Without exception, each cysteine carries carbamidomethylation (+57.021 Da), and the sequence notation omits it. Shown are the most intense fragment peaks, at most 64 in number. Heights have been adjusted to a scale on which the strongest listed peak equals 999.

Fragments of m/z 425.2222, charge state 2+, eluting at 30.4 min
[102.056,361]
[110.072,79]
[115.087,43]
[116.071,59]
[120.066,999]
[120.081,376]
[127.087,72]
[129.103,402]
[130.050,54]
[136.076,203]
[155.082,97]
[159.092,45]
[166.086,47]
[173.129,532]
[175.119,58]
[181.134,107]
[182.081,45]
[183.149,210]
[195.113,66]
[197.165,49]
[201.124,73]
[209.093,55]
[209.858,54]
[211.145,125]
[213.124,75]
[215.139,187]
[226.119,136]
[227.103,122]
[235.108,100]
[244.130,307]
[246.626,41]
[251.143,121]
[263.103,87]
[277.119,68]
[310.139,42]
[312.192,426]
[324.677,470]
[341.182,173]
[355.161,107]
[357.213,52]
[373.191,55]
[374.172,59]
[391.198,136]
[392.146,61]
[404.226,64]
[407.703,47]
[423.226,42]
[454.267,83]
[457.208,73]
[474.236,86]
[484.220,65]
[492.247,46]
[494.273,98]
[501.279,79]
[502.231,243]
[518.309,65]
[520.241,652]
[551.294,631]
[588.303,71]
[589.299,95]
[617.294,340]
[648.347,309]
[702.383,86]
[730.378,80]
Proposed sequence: KDFEPLT
Chance of being right: 99%
Other contenders: n/a
Mods: none
Molecular formula: C39H60N8O13
Matched intensity: 53%
Cleavages seen: 5 of 6
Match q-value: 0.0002
Observed mass: 848.430 Da
Order not shown by the fragments: K1-D2
Explained peaks:
y1+: 120.07
b2+: 244.13
b3+: 391.20
b4+: 520.24
b5+: 617.29
b6+: 730.38
y1-H2O+: 102.06
y2-H2O+: 215.14
y3-H2O+: 312.19
y5-H2O+: 588.30
b2-H2O+: 226.12
b2-NH3+: 227.10
b3-H2O+: 373.19
b3-NH3+: 374.17
b4-H2O+: 502.23
a4+: 492.25
a5+: 589.30
a6+: 702.38
internal PL-CO: 183.15
internal PL: 211.15
internal DF-CO: 235.11
internal DF: 263.10
internal FE: 277.12
internal DFE: 392.15
immonium F: 120.08

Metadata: Species sampled: Macrostomum lignano. Sample conditions: strain: DV1; material: tail tissue; extract: deglycosylated. Protease: Lys-N. Measured on Q Exactive (HCD).